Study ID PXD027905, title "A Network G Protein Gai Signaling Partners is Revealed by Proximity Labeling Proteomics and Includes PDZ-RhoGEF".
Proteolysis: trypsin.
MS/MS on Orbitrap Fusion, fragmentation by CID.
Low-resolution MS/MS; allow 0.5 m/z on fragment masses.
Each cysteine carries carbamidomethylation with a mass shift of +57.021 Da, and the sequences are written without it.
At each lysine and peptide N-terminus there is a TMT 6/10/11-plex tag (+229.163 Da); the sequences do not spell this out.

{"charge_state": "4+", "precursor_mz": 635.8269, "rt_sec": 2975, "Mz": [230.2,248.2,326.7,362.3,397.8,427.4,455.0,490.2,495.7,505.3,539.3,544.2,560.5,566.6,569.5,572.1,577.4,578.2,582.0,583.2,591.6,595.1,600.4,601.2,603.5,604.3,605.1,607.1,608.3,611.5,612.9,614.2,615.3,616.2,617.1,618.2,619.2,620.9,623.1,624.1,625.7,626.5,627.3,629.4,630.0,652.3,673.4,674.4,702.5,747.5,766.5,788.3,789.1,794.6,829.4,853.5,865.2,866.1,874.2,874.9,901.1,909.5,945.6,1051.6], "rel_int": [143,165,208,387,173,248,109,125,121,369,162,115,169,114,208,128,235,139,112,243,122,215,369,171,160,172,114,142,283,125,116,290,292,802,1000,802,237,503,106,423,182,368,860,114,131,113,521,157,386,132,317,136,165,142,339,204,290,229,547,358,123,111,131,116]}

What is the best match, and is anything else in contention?
HTALAANTQSQQNM(ox)HTTTLAR
Assignment confidence: secure

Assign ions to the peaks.
- 595.1: y(10)^2+
- 702.5: y(12)^2+
- 766.5: y(13)^2+
- 874.2: y(15)^2+
- 583.2: y(15)^3+
- 909.5: y(16)^2+
- 539.3: b(3)
- 652.3: b(4)
- 326.7: b(4)^2+
- 362.3: b(5)^2+
- 794.6: b(6)
- 397.8: b(6)^2+
- 455.0: b(7)^2+
- 505.3: b(8)^2+
- 569.5: b(9)^2+
- 612.9: b(10)^2+
- 627.3: b(15)^3+

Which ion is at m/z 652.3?
Ion: b(4). m/z: 652.3. Corresponds to the first 4 residues (HTAL), charge 1+.

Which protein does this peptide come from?
WD repeat-containing protein 7 (WDR7, Q9Y4E6), residues 1281 to 1301.

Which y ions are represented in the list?
y10, y12, y13, y15 and y16.